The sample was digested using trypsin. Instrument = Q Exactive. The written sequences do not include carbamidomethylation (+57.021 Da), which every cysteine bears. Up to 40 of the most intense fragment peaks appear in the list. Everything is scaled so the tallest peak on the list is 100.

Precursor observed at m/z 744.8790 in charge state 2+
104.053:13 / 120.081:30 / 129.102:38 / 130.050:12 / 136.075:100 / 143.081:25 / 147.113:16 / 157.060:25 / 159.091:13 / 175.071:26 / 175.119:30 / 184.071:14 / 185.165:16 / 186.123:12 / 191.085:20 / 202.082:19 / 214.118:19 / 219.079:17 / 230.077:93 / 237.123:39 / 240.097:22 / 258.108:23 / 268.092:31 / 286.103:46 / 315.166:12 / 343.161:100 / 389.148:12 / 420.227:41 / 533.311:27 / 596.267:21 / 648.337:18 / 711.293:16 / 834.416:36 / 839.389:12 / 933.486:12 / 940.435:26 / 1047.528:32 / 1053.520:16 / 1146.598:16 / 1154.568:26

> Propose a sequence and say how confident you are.
NDLVNVWDICLK
Certainty: 0.99

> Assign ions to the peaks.
y(1)-H2O 129.102, y(1) 147.113, Imm-W 159.091, a(2) 202.082, b(2) 230.077, a(3) 315.166, b(3) 343.161, int. DIC 389.148, y(3) 420.227, y(4) 533.311, y(5) 648.337, y(6) 834.416, y(7) 933.486, y(8) 1047.528, y(9) 1146.598

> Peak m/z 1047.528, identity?
The peak at m/z 1047.528 is assigned to y(8), which represents the last 8 residues (NVWDICLK), charge 1+.